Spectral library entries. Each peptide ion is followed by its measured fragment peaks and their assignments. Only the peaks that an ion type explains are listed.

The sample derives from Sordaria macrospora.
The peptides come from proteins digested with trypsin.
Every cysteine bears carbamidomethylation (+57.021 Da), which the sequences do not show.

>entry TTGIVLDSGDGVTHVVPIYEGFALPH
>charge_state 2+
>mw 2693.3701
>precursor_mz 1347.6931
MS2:
m/z = 235.119 ab = 61 id = y2-H2O
m/z = 242.113 ab = 5 id = b3-H2O
m/z = 253.129 ab = 100 id = y2
m/z = 260.124 ab = 5 id = b3
m/z = 345.212 ab = 7 id = a4
m/z = 366.213 ab = 6 id = y3
m/z = 373.208 ab = 8 id = b4
m/z = 437.251 ab = 5 id = y4
m/z = 454.265 ab = 4 id = b5-H2O
m/z = 472.277 ab = 6 id = b5
m/z = 503.249 ab = 5 id = PIYE internal
m/z = 560.271 ab = 3 id = PIYEG internal
m/z = 567.346 ab = 3 id = b6-H2O
m/z = 641.337 ab = 6 id = y6
m/z = 700.388 ab = 4 id = b7
m/z = 770.379 ab = 4 id = y7
m/z = 933.444 ab = 3 id = y8
m/z = 959.469 ab = 3 id = b10
m/z = 1143.585 ab = 38 id = y10
m/z = 1242.642 ab = 12 id = y11
m/z = 1335.646 ab = 5 id = b14-H2O
m/z = 1341.696 ab = 3 id = y12
m/z = 1353.656 ab = 8 id = b14
m/z = 1452.734 ab = 28 id = b15
m/z = 1478.771 ab = 5 id = y13
m/z = 1533.788 ab = 7 id = b16-H2O
m/z = 1551.808 ab = 31 id = b16
m/z = 1552.799 ab = 40 id = b16 isotope
m/z = 1579.797 ab = 4 id = y14
m/z = 1735.900 ab = 8 id = y16
m/z = 1907.937 ab = 5 id = y18
m/z = 1925.023 ab = 5 id = b19
m/z = 1994.977 ab = 6 id = y19
m/z = 2054.040 ab = 5 id = b20
m/z = 2109.989 ab = 5 id = y20
m/z = 2329.133 ab = 15 id = b23
m/z = 2414.251 ab = 8 id = a24
m/z = 2424.223 ab = 4 id = b24-H2O
m/z = 2442.271 ab = 54 id = b24
How sure: firm, 99%

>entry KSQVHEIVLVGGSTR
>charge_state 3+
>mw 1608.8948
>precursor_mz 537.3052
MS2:
m/z = 175.119 ab = 14 id = y1
m/z = 185.164 ab = 12 id = IV-CO internal
m/z = 213.160 ab = 7 id = IV internal
m/z = 237.134 ab = 3 id = VH internal
m/z = 259.140 ab = 3 id = y2-NH3
m/z = 267.109 ab = 2 id = HE internal
m/z = 290.662 ab = 3 id = b5 2+
m/z = 346.671 ab = 4 id = b6-NH3 2+
m/z = 403.209 ab = 5 id = b7-NH3 2+
m/z = 411.727 ab = 23 id = b7 2+
m/z = 420.221 ab = 13 id = y4
m/z = 443.259 ab = 3 id = b4
m/z = 460.215 ab = 3 id = y5-NH3
m/z = 477.241 ab = 100 id = y5
m/z = 559.281 ab = 3 id = y6-NH3
m/z = 576.309 ab = 81 id = y6
m/z = 580.319 ab = 8 id = b5
m/z = 689.393 ab = 56 id = y7
m/z = 692.330 ab = 3 id = b6-NH3
m/z = 709.362 ab = 60 id = b6
m/z = 788.461 ab = 32 id = y8
m/z = 805.423 ab = 3 id = b7-NH3
m/z = 822.447 ab = 27 id = b7
m/z = 901.544 ab = 7 id = y9
m/z = 904.493 ab = 4 id = b8-NH3
m/z = 921.513 ab = 49 id = b8
m/z = 1034.595 ab = 24 id = b9
m/z = 1481.803 ab = 4 id = y14
How sure: firm, 99%

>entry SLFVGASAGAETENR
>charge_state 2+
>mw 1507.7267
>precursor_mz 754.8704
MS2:
m/z = 120.081 ab = 31 id = immonium F
m/z = 129.103 ab = 2 id = VG-CO internal
m/z = 157.098 ab = 1 id = VG internal
m/z = 173.129 ab = 13 id = a2
m/z = 175.119 ab = 3 id = y1
m/z = 201.124 ab = 25 id = b2
m/z = 216.099 ab = 1 id = GAS internal
m/z = 219.149 ab = 14 id = FV-CO internal
m/z = 247.143 ab = 6 id = FV internal
m/z = 261.161 ab = 1 id = LF internal
m/z = 272.135 ab = 1 id = y2-NH3
m/z = 289.162 ab = 6 id = y2
m/z = 304.165 ab = 3 id = FVG internal
m/z = 330.181 ab = 3 id = b3-H2O
m/z = 348.192 ab = 31 id = b3
m/z = 418.207 ab = 2 id = y3
m/z = 419.266 ab = 2 id = a4
m/z = 429.249 ab = 1 id = b4-H2O
m/z = 447.264 ab = 2 id = b4
m/z = 486.274 ab = 5 id = b5-H2O
m/z = 504.285 ab = 2 id = b5
m/z = 519.252 ab = 9 id = y4
m/z = 557.313 ab = 3 id = b6-H2O
m/z = 644.342 ab = 2 id = b7-H2O
m/z = 648.300 ab = 6 id = y5
m/z = 719.334 ab = 7 id = y6
m/z = 776.354 ab = 41 id = y7
m/z = 847.391 ab = 25 id = y8
m/z = 916.416 ab = 2 id = y9-H2O
m/z = 934.423 ab = 44 id = y9
m/z = 987.458 ab = 1 id = y10-H2O
m/z = 1005.460 ab = 19 id = y10
m/z = 1044.468 ab = 4 id = y11-H2O
m/z = 1045.457 ab = 3 id = y11-NH3
m/z = 1062.478 ab = 100 id = y11
m/z = 1161.549 ab = 25 id = y12
m/z = 1308.622 ab = 7 id = y13
How sure: firm, 99%

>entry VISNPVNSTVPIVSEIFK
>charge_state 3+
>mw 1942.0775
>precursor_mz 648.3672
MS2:
m/z = 147.113 ab = 4 id = y1
m/z = 169.133 ab = 3 id = PV-CO internal
m/z = 183.149 ab = 26 id = PI-CO internal
m/z = 184.071 ab = 2 id = SN-H2O internal
m/z = 185.165 ab = 22 id = a2
m/z = 197.128 ab = 2 id = PV internal
m/z = 202.082 ab = 4 id = SN internal
m/z = 211.144 ab = 14 id = PI internal
m/z = 213.159 ab = 13 id = b2
m/z = 294.181 ab = 8 id = y2
m/z = 310.212 ab = 7 id = VPI internal
m/z = 311.171 ab = 12 id = NPV internal
m/z = 316.150 ab = 4 id = VSE internal
m/z = 330.164 ab = 3 id = SEI internal
m/z = 398.202 ab = 5 id = SNPV internal
m/z = 407.264 ab = 5 id = y3
m/z = 414.234 ab = 4 id = b4
m/z = 429.234 ab = 2 id = IVSE internal
m/z = 466.776 ab = 21 id = y8 2+
m/z = 511.287 ab = 4 id = b5
m/z = 526.288 ab = 12 id = PIVSE internal
m/z = 536.308 ab = 2 id = y4
m/z = 592.349 ab = 2 id = b6-H2O
m/z = 593.325 ab = 3 id = b6-NH3
m/z = 610.357 ab = 6 id = b6
m/z = 623.337 ab = 14 id = y5
m/z = 639.372 ab = 10 id = PIVSEI internal
m/z = 722.407 ab = 37 id = y6
m/z = 724.398 ab = 4 id = b7
m/z = 793.417 ab = 2 id = b8-H2O
m/z = 835.495 ab = 14 id = y7
m/z = 894.474 ab = 7 id = b9-H2O
m/z = 895.451 ab = 2 id = b9-NH3
m/z = 932.541 ab = 100 id = y8
m/z = 1333.724 ab = 4 id = y12
How sure: firm, 99%